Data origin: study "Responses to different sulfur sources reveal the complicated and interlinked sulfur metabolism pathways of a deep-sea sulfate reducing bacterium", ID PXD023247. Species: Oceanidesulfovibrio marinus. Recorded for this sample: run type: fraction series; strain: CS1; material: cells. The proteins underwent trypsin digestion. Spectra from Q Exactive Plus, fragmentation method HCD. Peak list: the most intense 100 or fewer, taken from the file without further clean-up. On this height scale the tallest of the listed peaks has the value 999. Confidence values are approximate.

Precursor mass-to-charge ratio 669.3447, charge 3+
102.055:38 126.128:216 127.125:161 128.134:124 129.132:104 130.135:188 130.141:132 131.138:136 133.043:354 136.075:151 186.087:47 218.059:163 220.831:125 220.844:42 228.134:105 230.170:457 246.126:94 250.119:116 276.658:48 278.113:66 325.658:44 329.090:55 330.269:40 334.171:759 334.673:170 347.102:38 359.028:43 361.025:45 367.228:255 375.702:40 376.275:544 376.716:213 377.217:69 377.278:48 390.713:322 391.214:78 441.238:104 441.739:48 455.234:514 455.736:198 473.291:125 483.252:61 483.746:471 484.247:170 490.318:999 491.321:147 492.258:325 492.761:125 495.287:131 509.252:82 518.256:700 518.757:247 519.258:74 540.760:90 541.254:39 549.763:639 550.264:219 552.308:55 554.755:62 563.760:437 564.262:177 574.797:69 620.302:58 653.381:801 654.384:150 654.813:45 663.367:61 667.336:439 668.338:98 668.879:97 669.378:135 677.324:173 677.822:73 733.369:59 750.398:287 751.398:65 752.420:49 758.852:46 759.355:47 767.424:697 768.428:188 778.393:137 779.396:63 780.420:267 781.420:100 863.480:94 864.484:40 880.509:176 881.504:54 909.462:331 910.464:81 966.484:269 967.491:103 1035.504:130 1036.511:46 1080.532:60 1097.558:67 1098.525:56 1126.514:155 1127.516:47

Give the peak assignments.
376.275	y(1)+
490.318	y(2)+
653.381	y(3)+
767.424	y(4)+
880.509	y(5)+
1097.558	y(7)+
367.228	b(1)+
495.287	b(2)+
552.308	b(3)+
276.658	b(3)++
667.336	b(4)+
334.171	b(4)++
780.420	b(5)+
390.713	b(5)++
909.462	b(6)+
455.234	b(6)++
966.484	b(7)+
483.746	b(7)++
1126.514	b(8)+
563.760	b(8)++
620.302	b(9)++
677.324	b(10)++
758.852	b(11)++
473.291	y(2)-NH3+
750.398	y(4)-NH3+
375.702	y(4)-NH3++
863.480	y(5)-NH3+
1080.532	y(7)-NH3+
325.658	b(4)-NH3++
554.755	b(8)-H2O++
752.420	a(5)+
1098.525	a(8)+
186.087	internal QG
218.059	internal GC(cam)
228.134	internal LN
250.119	internal NY-CO
278.113	internal NY
329.090	internal EGC(cam)-H2O
347.102	internal EGC(cam)
102.055	imm(E)
133.043	imm(C(cam))
136.075	imm(Y)
230.170	tag ion
126.128	reporter
127.125	reporter
128.134	reporter
129.132	reporter
130.135	reporter
130.141	reporter
131.138	reporter
334.673	b(4)++ M+1
377.278	y(1)+ M+1
391.214	b(5)++ M+1
455.736	b(6)++ M+1
484.247	b(7)++ M+1
491.321	y(2)+ M+1
564.262	b(8)++ M+1
654.384	y(3)+ M+1
668.338	b(4)+ M+1
677.822	b(10)++ M+1
751.398	y(4)-NH3+ M+1
759.355	b(11)++ M+1
768.428	y(4)+ M+1
781.420	b(5)+ M+1
864.484	y(5)-NH3+ M+1
910.464	b(6)+ M+1
967.491	b(7)+ M+1
1127.516	b(8)+ M+1

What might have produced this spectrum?
1. (tmt)-HQGDLEGC(cam)LNYNK(tmt) 0.99

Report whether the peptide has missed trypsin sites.
Zero.

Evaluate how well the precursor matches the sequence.
Calculated m/z 669.3437 implies an error of +1.5 ppm.